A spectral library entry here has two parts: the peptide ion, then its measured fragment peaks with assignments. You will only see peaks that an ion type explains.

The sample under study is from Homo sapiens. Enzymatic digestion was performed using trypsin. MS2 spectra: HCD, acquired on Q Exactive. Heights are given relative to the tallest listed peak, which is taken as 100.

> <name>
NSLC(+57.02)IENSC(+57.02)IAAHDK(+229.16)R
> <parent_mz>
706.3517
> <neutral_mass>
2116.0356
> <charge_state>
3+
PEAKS
102.055:6 [immonium E]
110.071:19 [immonium H]
112.087:9 [immonium R-NH3]
133.043:69 [immonium C(cam)]
173.128:23 [int. SL-CO]
174.087:74 [a2]
175.119:33 [y1]
183.112:10 [int. SL-H2O]
184.071:30 [b2-H2O]
185.055:6 [b2-NH3]
201.123:6 [int. SL]
202.082:88 [b2]
215.139:6 [int. IE-CO]
226.082:9 [int. EN-H2O]
230.170:59 [intact tag]
243.134:9 [int. IE]
244.092:7 [int. EN]
246.127:98 [int. LC(+57.02)-CO]
248.069:7 [int. SC(+57.02)]
253.093:8 [int. HD]
266.691:28 [y2++]
274.121:47 [int. LC(+57.02)]
287.171:7 [a3]
297.155:38 [b3-H2O]
298.139:24 [b3-NH3]
313.114:9 [int. ENS-H2O]
315.166:55 [b3]
331.124:5 [int. ENS]
343.143:6 [int. SLC(+57.02)-H2O]
361.154:7 [int. SLC(+57.02)]
362.112:8 [int. NSC(+57.02)]
392.734:7 [y4++]
403.164:8 [int. C(+57.02)IE]
428.253:8 [y5++]
463.771:18 [y6++]
475.195:6 [b4]
515.350:20 [y2-NH3]
520.314:9 [y7++]
532.376:100 [y2]
600.328:9 [y8++]
630.378:6 [y3-NH3]
643.844:17 [y9++]
647.402:8 [y3]
692.352:5 [y10-NH3++]
692.853:7 [y10-NH3++ isotope]
700.866:26 [y10++]
756.383:9 [y11-H2O++]
756.878:15 [y11-NH3++]
765.386:35 [y11++]
767.433:6 [y4-NH3]
784.460:13 [y4]
821.928:17 [y12++]
838.470:5 [y5-NH3]
855.496:11 [y5]
901.945:10 [y13++]
909.508:6 [y6-NH3]
926.535:21 [y6]
1039.616:6 [y7]
Confidence: 99%

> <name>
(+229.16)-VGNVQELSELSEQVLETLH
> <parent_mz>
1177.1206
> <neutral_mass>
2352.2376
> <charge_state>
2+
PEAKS
101.071:8 [immonium Q]
102.055:9 [immonium E]
110.071:54 [immonium H]
156.077:100 [y1]
230.170:30 [intact tag]
251.149:3 [y2-H2O]
269.160:14 [y2]
301.243:8 [a1]
312.155:7 [int. ELS-H2O]
326.171:6 [int. LET-H2O]
329.238:8 [b1]
330.166:5 [int. ELS]
344.182:6 [int. LET]
345.140:3 [int. SEQ]
370.208:8 [y3]
481.241:2 [y4-H2O]
499.250:5 [y4]
500.303:13 [b3]
571.376:8 [a4]
599.370:7 [b4]
727.428:16 [b5]
856.472:21 [b6]
969.555:14 [b7]
1056.583:7 [b8]
1167.613:5 [b9-H2O]
1185.630:11 [b9]
1298.719:3 [b10]
1642.843:2 [b13]
Confidence: 99%